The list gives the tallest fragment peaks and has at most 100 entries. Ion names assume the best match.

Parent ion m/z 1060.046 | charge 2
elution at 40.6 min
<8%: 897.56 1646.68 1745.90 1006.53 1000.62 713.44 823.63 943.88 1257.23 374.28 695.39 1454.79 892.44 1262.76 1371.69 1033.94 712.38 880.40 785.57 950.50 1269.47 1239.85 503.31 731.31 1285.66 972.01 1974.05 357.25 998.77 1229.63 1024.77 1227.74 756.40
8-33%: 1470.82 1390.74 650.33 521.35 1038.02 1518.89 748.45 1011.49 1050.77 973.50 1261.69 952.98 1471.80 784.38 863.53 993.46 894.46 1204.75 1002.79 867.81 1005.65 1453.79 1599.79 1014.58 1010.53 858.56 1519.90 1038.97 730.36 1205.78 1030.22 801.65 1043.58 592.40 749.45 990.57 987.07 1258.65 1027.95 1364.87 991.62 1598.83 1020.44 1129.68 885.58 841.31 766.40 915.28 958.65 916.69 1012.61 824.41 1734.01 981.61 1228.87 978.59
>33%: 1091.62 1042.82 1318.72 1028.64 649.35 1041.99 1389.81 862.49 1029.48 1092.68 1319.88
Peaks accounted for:
357.25	y3-NH3+
374.28	y3+
503.31	y4-H2O+
521.35	y4+
592.40	y5+
649.35	y6+
650.33	y6+ 13C
695.39	y14++
712.38	b7-H2O+
713.44	b7-NH3+
730.36	b7+
731.31	b7+ 13C
748.45	y7+
749.45	y7+ 13C
784.38	b8-NH3+
785.57	b8-NH3+ 13C
824.41	y16++
841.31	b9-NH3+
858.56	b9+ or y17-H2O++
862.49	y8+
863.53	y8+ 13C
897.56	b10-H2O+
973.50	y9-NH3+
990.57	y9+
1010.53	b11-H2O+
1011.49	b11-NH3+
1012.61	b11-NH3+ 13C
1028.64	b11+
1029.48	b11+ 13C
1091.62	y10+
1092.68	y10+ 13C
1129.68	b12+
1204.75	y11+
1205.78	y11+ 13C
1261.69	y12+
1262.76	y12+ 13C
1318.72	y13+
1319.88	y13+ 13C
1371.69	b14+
1389.81	y14+
1390.74	y14+ 13C
1453.79	b15-NH3+
1454.79	b15-NH3+ 13C
1470.82	b15+
1471.80	b15+ 13C
1518.89	y15+
1519.90	y15+ 13C
1598.83	b17+
1734.01	y17+
1745.90	b18+
Call: TNVASQEAGGITQNVGAFQVK
Reliability: 99%
Next best: nothing close
Modified residues: none
Formula: C90H147N27O32
Explained intensity: 63%
Cleavages seen: 15 of 20
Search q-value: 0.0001
Protein: Translation initiation factor IF-2, chloroplastic (Tb07.28B13.850, Q57WE3)
Residues: 226-246
Organism: Trypanosoma brucei
Order not shown by the fragments: T1-A4, Q19-K21

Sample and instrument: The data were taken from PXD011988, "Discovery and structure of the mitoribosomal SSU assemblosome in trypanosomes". Biological source: Trypanosoma brucei brucei TREU927. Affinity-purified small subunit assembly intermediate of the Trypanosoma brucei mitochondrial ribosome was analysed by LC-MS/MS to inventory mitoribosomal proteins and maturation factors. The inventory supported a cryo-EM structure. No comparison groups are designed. Recorded for this sample: strain: TREU927; material: affinity-purified mitoribosomal small subunit assembly intermediate. The enzyme used for digestion was trypsin. Measurements were performed with LTQ Orbitrap Elite as the instrument. Fragment m/z values are accurate only to about 0.5.